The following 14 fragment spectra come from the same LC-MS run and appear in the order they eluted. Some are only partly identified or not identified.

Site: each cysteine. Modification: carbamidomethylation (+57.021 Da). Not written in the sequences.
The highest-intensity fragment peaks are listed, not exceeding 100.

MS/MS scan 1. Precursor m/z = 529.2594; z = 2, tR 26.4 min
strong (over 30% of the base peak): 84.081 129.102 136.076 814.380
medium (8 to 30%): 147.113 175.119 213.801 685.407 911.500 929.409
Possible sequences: {"KDFNSFGSR": "90%"}
Molecular formula: C46H68N14O15
Theoretical neutral mass: 1056.4989 Da
Order not shown by the fragments: F3-S8
What each peak is: K-NH3 immonium 84.081 | y1 175.119 | y7 814.380 | y8 929.409

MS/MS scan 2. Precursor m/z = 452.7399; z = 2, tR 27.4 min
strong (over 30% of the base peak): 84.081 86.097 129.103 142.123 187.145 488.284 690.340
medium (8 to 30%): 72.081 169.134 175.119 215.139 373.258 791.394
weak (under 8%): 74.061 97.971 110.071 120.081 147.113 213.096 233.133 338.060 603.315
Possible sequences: {"LTSDDVVR": "99%"}
Molecular formula: C37H65N11O15
Theoretical neutral mass: 903.4662 Da
Order not shown by the fragments: none
What each peak is: V immonium 72.081 | T immonium 74.061 | L/I immonium 86.097 | y1 175.119 | a2 187.145 | b2 215.139 | y3 373.258 | y4 488.284 | y5 603.315 | y6 690.340 | y7 791.394

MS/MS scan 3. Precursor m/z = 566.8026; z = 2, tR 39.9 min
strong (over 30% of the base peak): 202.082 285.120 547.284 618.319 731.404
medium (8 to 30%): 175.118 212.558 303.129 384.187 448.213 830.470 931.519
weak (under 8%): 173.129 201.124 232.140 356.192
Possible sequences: {"SNTVLAVSEGR": "99%"}
Molecular formula: C46H81N15O18
Theoretical neutral mass: 1131.5884 Da
Order not shown by the fragments: S1-N2, S8-E9
What each peak is: int TV-CO 173.129 | y1 175.118 | int TV 201.124 | b2 202.082 | y2 232.140 | b3-H2O 285.120 | b3 303.129 | b4-H2O 384.187 | y4 448.213 | y5 547.284 | y6 618.319 | y7 731.404 | y8 830.470 | y9 931.519

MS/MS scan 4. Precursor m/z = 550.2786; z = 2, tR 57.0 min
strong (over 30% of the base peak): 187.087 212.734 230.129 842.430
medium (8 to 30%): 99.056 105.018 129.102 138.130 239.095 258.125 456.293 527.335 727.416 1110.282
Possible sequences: {"AWDAEAPAIR": "90%"}
Molecular formula: C49H74N14O15
Theoretical neutral mass: 1098.5458 Da
Order not shown by the fragments: A1-W2, A4-E5, P7-R10
What each peak is: a2 230.129 | b2 258.125 | y4 456.293 | y5 527.335 | y7 727.416 | y8 842.430

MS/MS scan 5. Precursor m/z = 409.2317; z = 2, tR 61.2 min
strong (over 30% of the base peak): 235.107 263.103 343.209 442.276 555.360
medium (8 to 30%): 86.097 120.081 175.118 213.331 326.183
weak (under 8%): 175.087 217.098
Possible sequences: {"DFLVPAR": "99%"}
Molecular formula: C38H60N10O10
Theoretical neutral mass: 816.4494 Da
Order not shown by the fragments: D1-F2, P5-A6
What each peak is: L/I immonium 86.097 | F immonium 120.081 | y1 175.118 | a2 235.107 | b2 263.103 | y3-NH3 326.183 | y3 343.209 | y4 442.276 | y5 555.360

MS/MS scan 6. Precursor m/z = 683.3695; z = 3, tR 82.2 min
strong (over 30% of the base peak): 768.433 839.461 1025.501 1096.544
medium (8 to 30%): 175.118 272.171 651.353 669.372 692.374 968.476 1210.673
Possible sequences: {"TRVPAGSVALAGEFTGVYPR": "90%"}
Molecular formula: C92H146N26O27
Theoretical neutral mass: 2047.0851 Da
Order not shown by the fragments: T1-S7, E13-F14, T15-Y18
What each peak is: y1 175.118 | y2 272.171 | b7-H2O 651.353 | b7 669.372 | y6 692.374 | b8 768.433 | b9 839.461 | y8 968.476 | y9 1025.501 | y10 1096.544

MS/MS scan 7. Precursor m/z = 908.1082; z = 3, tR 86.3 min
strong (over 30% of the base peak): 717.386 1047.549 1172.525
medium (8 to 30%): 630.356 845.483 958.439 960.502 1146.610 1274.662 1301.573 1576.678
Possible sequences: {"AAASDERAWVDEFGAVSDKSGLGVER": "90%"}
Molecular formula: C116H180N34O42
Theoretical neutral mass: 2721.2994 Da
Order not shown by the fragments: A1-W9, V10-D11, G14-A15, G21-R26
What each peak is: y6 630.356 | y7 717.386 | y8 845.483 | b9 958.439 | y9 960.502 | y10 1047.549 | y11 1146.610 | b11 1172.525 | y13 1274.662 | b12 1301.573 | b15 1576.678

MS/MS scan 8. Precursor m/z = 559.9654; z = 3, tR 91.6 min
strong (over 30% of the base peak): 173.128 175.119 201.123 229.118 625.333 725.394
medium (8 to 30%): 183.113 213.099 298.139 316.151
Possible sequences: {"LDSIEVSDVLRFER": "85%"}
Molecular formula: C73H120N20O25
Theoretical neutral mass: 1676.8733 Da
Order not shown by the fragments: L1-D2, E5-E13
What each peak is: y1 175.119 | a2 201.123 | b2 229.118 | b3-H2O 298.139 | b3 316.151 | y10 2+ 625.333 | y12 2+ 725.394

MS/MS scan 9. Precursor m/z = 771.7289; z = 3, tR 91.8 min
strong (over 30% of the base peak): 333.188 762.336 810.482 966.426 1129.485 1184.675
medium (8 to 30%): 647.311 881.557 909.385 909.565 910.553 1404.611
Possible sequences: {"LLVRDNVVFGAYGFDQADGTR": "90%"}
Molecular formula: C103H157N29O32
Theoretical neutral mass: 2312.1549 Da
Order not shown by the fragments: L1-V7, F9-A11, G13-F14, Q16-D18, G19-R21
What each peak is: y3 333.188 | y6 647.311 | y7 762.336 | b7 810.482 | y9 966.426 | y10 1129.485 | b11 1184.675 | y13 1404.611

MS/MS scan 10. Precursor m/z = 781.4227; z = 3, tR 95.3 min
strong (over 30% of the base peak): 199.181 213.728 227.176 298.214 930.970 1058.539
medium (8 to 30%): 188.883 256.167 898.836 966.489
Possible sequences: {"LLALAGQQSEDMRATLLEAGVR": "60%"}
What each peak is: a2 199.181 | b2 227.176 | int ALA 256.167 | b3 298.214 | y17 2+ 930.970 | y18 2+ 966.489

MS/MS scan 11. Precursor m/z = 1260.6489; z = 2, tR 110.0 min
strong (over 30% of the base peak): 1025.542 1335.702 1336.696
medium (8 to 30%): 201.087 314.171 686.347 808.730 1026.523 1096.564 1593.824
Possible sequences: {"AELIEATEAGSLPAAAPLEFSAAYK": "90%"}
Molecular formula: C114H178N26O38
Theoretical neutral mass: 2519.2795 Da
Order not shown by the fragments: A1-E2, I4-L12, P13-A15, P17-E19, F20-K25
What each peak is: b2 201.087 | b3 314.171 | y6 686.347 | y9 1025.542 | y10 1096.564 | y13 1335.702 | y13 iso1 1336.696

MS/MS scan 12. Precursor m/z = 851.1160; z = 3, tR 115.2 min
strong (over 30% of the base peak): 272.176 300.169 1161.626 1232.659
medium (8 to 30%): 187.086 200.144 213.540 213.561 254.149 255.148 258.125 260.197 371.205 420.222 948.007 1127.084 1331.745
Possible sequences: {"WIAWTPVPDDRAALANAIQSDLK": "60%"}
What each peak is: int AW 258.125 | y2 260.197 | a2 272.176 | b2 300.169 | b3 371.205

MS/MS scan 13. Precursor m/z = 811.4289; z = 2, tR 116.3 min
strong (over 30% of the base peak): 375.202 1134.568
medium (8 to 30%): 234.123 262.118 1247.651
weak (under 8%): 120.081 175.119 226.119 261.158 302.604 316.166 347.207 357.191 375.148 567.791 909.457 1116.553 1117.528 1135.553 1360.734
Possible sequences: {"NFLIPQGFATAWTR": "90%"}
Molecular formula: C77H112N20O19
Theoretical neutral mass: 1620.8413 Da
Order not shown by the fragments: N1-F2, P5-Q6, G7-T13
What each peak is: F immonium 120.081 | y1 175.119 | int PQ 226.119 | a2 234.123 | int FL 261.158 | b2 262.118 | a3 347.207 | b3-H2O 357.191 | b3 375.202 | y10 2+ 567.791 | y8 909.457 | y10-H2O 1116.553 | y10 1134.568 | y11 1247.651 | y12 1360.734

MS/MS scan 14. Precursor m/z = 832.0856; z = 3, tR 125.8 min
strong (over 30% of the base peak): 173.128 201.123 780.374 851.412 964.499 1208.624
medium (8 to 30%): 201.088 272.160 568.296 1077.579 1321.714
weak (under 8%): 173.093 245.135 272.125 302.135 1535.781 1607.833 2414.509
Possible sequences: {"TVAEATEWADVIMILAPDQHQR": "90%"}
Molecular formula: C109H172N30O35S
Theoretical neutral mass: 2493.2322 Da
Order not shown by the fragments: T1-V2, E4-A9, D10-V11, P17-D18, Q19-R22
What each peak is: int AT 173.093 | a2 173.128 | int AE 201.088 | b2 201.123 | int AEA 272.125 | b3 272.160 | int EAT 302.135 | y4 568.296 | y6 780.374 | y7 851.412 | y8 964.499 | y9 1077.579 | y10 1208.624 | y11 1321.714 | y13 1535.781

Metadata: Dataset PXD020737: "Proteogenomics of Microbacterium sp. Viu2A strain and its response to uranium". Biological source: Microbacterium sp. Sample details: strain: Viu2A. Protease used: trypsin. Measurements were performed with Q Exactive HF as the instrument.